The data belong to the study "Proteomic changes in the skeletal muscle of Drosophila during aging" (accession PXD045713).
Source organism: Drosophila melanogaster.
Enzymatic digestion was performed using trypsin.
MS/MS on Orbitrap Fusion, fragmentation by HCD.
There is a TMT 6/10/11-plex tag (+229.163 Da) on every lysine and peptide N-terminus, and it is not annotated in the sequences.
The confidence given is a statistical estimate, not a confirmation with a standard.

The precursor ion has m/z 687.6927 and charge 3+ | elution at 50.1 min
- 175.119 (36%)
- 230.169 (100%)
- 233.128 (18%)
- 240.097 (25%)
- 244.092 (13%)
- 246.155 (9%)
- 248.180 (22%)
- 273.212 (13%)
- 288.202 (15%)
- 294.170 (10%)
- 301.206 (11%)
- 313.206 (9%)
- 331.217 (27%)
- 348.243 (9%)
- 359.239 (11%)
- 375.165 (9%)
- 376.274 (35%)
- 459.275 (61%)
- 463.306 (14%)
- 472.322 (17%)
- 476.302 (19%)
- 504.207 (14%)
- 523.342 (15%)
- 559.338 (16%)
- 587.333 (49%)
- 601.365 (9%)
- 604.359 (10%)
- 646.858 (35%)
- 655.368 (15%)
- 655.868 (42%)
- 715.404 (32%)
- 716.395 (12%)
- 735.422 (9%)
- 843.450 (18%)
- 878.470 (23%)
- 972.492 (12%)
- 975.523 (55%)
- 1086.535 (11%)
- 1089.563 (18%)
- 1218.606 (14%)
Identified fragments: 175.119 [y1+ +R]; 246.155 [y2+ +A]; 359.239 [y3+ +I]; 472.322 [y4+ +I]; 601.365 [y5+ +E]; 878.470 [y7+ +YN]; 975.523 [y8+ +P]; 1089.563 [y9+ +N]; 1218.606 [y10+ +E]; 331.217 [b1+ +T]; 459.275 [b2+ +Q]; 587.333 [b3+ +Q]; 843.450 [b5+ +QQ]; 972.492 [b6+ +E]; 1086.535 [b7+ +N]; 559.338 [a3+]; 244.092 [internal EN]; 375.165 [internal NPY]; 504.207 [internal ENPY]; 230.169 [whole tag]
Top candidate: TQQQQENPYNEIIAR
Conf.: highly likely, 90%
Modified residues: only the fixed ones | Monoisotopic mass: 2060.0490 Da | Error: +3.5 ppm | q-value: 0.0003 | From protein: Large ribosomal subunit protein uL10m (mRpL10, Q9VPL3) | Location: 68-82 | Protein's organism: Drosophila melanogaster | Residues the ladder does not order: Y9-N10